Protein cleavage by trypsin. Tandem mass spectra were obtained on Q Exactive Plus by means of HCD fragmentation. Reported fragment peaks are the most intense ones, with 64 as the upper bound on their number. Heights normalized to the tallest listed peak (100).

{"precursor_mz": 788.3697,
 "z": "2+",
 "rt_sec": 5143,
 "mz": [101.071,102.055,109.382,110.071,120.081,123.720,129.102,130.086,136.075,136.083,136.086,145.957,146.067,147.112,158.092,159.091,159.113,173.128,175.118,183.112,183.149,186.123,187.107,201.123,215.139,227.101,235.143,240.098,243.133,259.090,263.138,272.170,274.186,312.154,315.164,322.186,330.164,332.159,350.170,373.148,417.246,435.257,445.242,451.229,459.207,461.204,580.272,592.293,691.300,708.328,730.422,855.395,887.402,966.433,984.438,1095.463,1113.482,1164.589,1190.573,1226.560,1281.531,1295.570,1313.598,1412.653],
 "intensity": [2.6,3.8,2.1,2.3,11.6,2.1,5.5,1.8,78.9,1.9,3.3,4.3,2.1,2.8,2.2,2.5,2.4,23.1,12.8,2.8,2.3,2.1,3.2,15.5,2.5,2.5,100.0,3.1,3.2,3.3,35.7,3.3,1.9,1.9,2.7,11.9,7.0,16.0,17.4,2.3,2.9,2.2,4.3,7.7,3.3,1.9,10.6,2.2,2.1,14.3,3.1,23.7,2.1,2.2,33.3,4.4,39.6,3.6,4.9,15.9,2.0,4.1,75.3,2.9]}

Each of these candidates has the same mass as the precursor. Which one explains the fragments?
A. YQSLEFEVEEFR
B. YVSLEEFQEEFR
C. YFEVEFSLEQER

Option: B; peptide: YVSLEEFQEEFR.

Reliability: confident
Ion assignments:
y1: 175.118
y2: 322.186
y3: 451.229
y4: 580.272
y5: 708.328
y6: 855.395
y7: 984.438
y8: 1113.482
y9: 1226.560
y10: 1313.598
y11: 1412.653
b2: 263.138
b3: 350.170
b5: 592.293
y1-NH3: 158.092
y5-NH3: 691.300
y7-H2O: 966.433
y8-H2O: 1095.463
b3-H2O: 332.159
b4-H2O: 445.242
a2: 235.143
int VS-CO: 159.113
int SL-CO: 173.128
int SL-H2O: 183.112
int VS: 187.107
int SL: 201.123
int LE-CO: 215.139
int LE: 243.133
int EE: 259.090
int SLE-H2O: 312.154
int SLE: 330.164
int SLEE: 459.207
Q immonium: 101.071
E immonium: 102.055
F immonium: 120.081
Y immonium: 136.075